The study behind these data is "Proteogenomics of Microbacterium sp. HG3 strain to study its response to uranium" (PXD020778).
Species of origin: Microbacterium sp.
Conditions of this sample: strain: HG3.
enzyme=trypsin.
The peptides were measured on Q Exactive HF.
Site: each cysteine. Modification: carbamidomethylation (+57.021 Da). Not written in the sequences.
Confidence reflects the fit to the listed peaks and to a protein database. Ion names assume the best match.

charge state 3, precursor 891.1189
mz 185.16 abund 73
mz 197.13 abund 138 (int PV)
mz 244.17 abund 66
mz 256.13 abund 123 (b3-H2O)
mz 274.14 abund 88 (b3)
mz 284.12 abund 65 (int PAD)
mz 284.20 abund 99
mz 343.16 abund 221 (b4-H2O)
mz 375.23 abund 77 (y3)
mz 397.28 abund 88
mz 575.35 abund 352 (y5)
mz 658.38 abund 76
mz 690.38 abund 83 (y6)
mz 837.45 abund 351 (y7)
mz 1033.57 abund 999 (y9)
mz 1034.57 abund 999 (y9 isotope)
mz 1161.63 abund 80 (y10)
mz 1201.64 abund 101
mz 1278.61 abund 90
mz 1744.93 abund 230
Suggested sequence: TATSPADFHPLADSVQPVFDTVLSR (fairly high)
Modified residues: none | Chemical formula: C119H183N31O39 | Share of listed intensity explained: 81% | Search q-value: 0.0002 | Order not shown by the fragments: T1-T3, S4-V15, P17-V18, T21-V22, L23-R25